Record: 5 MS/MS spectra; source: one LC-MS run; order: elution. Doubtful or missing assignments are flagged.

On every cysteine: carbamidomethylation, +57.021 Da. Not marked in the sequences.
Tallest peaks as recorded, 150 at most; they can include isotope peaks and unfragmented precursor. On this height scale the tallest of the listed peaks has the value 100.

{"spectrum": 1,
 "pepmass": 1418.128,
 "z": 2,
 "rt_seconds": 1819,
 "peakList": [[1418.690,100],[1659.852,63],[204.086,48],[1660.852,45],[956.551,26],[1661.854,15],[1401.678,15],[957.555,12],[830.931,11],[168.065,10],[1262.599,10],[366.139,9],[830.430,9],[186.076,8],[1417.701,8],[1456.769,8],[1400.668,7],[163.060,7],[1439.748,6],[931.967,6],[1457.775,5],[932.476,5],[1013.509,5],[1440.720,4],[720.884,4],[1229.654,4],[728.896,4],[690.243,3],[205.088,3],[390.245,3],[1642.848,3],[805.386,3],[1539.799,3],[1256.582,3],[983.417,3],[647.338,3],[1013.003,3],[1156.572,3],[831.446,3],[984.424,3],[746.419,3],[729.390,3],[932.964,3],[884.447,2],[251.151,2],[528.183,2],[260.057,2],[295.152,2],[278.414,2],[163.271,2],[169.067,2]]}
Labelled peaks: 390.245 y3, 647.338 y6, 746.419 y7, 956.551 y9, 1229.654 y12, 168.065 HexNAc-2H2O, 186.076 HexNAc-H2O, 204.086 HexNAc, 366.139 HexHexNAc, 528.183 Hex2HexNAc, 728.896 Y0²⁺, 830.430 Y1²⁺, 931.967 Y2²⁺, 1013.003 Y3²⁺, 1456.769 Y0, 1659.852 Y1, 169.067 HexNAc-2H2O iso1, 205.088 HexNAc iso1, 830.931 Y1²⁺ iso1, 932.476 Y2²⁺ iso1, 957.555 y9 iso1, 1013.509 Y3²⁺ iso1, 1457.775 Y0 iso1, 1660.852 Y1 iso1, 1661.854 Y1 iso2
Peptide call: LN[Glycan:HexNAc2Hex6]GTDPIVAADSKR - probable, 90%
Backbone bonds with an ion: 5 of 13

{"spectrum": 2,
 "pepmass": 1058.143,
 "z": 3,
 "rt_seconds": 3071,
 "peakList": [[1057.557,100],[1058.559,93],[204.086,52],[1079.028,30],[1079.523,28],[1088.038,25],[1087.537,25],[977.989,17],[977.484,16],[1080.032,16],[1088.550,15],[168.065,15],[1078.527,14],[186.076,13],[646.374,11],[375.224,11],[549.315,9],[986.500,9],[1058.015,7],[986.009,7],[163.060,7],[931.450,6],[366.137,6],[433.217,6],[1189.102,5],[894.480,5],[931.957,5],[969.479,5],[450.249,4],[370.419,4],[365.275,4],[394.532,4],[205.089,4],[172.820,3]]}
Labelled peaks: 375.224 y3, 646.374 y6, 450.249 b4, 549.315 b5, 433.217 b4-NH3, 1078.527 b10-H2O, 168.065 HexNAc-2H2O, 186.076 HexNAc-H2O, 204.086 HexNAc, 366.137 HexHexNAc, 986.009 Y0²⁺, 1087.537 Y1²⁺, 1189.102 Y2²⁺, 205.089 HexNAc iso1, 1088.038 Y1²⁺ iso1
Peptide call: QAIHVGNQTFNDGTIVEK carrying about 1200 Da of N-glycan of unsettled composition, taking the precursor as the M+1 isotope peak - probable, 90%

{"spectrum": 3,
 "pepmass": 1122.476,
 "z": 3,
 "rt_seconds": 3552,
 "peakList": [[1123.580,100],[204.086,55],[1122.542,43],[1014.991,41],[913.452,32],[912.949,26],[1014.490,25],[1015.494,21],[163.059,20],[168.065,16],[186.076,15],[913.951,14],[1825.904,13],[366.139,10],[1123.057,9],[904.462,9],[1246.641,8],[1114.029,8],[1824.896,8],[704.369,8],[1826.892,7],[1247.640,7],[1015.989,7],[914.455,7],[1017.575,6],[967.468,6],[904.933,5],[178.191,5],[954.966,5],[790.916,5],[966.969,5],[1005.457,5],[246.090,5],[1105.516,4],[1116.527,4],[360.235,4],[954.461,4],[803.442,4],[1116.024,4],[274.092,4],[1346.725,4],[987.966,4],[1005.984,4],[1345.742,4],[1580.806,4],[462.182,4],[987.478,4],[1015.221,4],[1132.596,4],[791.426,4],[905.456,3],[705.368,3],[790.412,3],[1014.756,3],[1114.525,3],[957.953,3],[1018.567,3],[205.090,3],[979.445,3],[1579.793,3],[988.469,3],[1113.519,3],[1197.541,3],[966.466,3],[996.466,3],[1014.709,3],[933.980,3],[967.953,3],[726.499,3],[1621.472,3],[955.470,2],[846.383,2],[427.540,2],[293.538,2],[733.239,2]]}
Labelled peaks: 360.235 y3, 704.369 y6, 803.442 y7, 1017.575 y9, 1132.596 y10, 1246.641 y11, 1579.793 y14, 790.412 y14²⁺, 246.090 b2, 462.182 b4-H2O, 168.065 HexNAc-2H2O, 186.076 HexNAc-H2O, 204.086 HexNAc, 366.139 HexHexNAc, 912.949 Y0²⁺, 1014.490 Y1²⁺, 1116.024 Y2²⁺, 1824.896 Y0, 205.090 HexNAc iso1, 705.368 y6 iso1, 790.916 y14²⁺ iso1, 913.452 Y0²⁺ iso1, 913.951 Y0²⁺ iso2, 914.455 Y0²⁺ iso3, 1014.991 Y1²⁺ iso1, 1015.494 Y1²⁺ iso2, 1015.989 Y1²⁺ iso3, 1116.527 Y2²⁺ iso1, 1247.640 y11 iso1, 1580.806 y14 iso1, 1825.904 Y0 iso1, 1826.892 Y0 iso2
Peptide call: N[Glycan:HexNAc2Hex7]MSFVNDLTVTQDGRK - probable, 90%
Backbone bonds with an ion: 7 of 15

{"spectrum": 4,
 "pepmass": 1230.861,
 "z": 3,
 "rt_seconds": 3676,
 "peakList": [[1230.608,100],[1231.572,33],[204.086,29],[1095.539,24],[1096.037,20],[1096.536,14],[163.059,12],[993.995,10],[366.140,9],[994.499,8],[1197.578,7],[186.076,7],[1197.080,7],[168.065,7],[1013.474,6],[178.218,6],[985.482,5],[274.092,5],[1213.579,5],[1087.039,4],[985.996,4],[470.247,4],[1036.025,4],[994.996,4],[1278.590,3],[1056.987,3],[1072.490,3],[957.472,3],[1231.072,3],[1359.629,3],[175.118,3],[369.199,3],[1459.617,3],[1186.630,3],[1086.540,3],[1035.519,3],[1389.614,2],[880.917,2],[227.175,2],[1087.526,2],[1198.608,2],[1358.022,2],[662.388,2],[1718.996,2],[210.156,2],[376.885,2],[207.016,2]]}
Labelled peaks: 175.118 y1, 369.199 y3, 470.247 y4, 957.472 y9, 1072.490 y10, 880.917 y16²⁺, 227.175 b2, 168.065 HexNAc-2H2O, 186.076 HexNAc-H2O, 204.086 HexNAc, 366.140 HexHexNAc, 993.995 Y0²⁺, 1095.539 Y1²⁺, 1197.080 Y2²⁺, 994.499 Y0²⁺ iso1, 994.996 Y0²⁺ iso2, 1096.037 Y1²⁺ iso1, 1096.536 Y1²⁺ iso2, 1197.578 Y2²⁺ iso1
Peptide call: ILLTCSLN[Glycan:HexNAc2Hex8]DSATEVTGHR with an M+1 precursor - probable, 90%
Backbone bonds with an ion: 6 of 17

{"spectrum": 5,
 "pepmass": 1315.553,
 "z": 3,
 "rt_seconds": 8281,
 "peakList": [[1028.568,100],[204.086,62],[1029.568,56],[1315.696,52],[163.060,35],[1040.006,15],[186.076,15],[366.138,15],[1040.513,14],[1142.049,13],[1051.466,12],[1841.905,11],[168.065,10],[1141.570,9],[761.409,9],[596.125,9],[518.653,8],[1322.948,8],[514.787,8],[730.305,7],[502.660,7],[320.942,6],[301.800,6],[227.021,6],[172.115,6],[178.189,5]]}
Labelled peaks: none made
Peptide call: no peptide assigned

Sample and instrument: Source species: Homo sapiens. Sample details: material: retinal pigment epithelium, organelle-enriched fraction; clinical group: early AMD (Minnesota Grading System stage 2). Proteins were proteolysed with trypsin. Tandem mass spectra were obtained on Orbitrap Fusion Lumos.